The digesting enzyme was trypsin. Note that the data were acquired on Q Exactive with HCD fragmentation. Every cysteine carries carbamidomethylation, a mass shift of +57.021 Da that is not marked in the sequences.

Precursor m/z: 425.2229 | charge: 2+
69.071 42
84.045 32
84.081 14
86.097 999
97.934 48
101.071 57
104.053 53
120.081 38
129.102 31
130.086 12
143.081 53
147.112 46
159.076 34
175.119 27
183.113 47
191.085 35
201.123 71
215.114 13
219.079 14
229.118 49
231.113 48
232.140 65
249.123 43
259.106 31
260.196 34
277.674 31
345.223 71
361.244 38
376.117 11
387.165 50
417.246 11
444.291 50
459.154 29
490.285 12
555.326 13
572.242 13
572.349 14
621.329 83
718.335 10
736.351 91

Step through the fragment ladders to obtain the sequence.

Precursor: m/z 425.2229; charge: 2+; neutral mass: 848.431 Da.

Here is the y series, read from the C-terminus and starting from water plus a proton (19.018):
y1 147.112: +128.094 = K
y2 260.196: +113.084 = L/I
y3 361.244: +101.048 = T
y4 490.285: +129.041 = E
y5 621.329: +131.044 = M
y6 736.351: +115.022 = D
How far from the last y ion to MH+? 113.09 = L/I

The peptide matched here is IDMETLK; its mass is calculated as 848.431 Da. Note that the steps do not separate L from I.

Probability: 99%
Peak assignments: 86.097 imm L/I | 736.351 y6+ | 621.329 y5+ | 201.123 a2+ | 104.053 imm M | 229.118 b2+ | 147.112 y1+ | 361.244 y3+ | 260.196 y2+ | 84.045 imm E-H2O | 129.102 y1-H2O+ | 84.081 imm K-NH3 | 572.242 b5-H2O+ | 490.285 y4+ | 130.086 y1-NH3+ | 376.117 internal DME | 718.335 y6-H2O+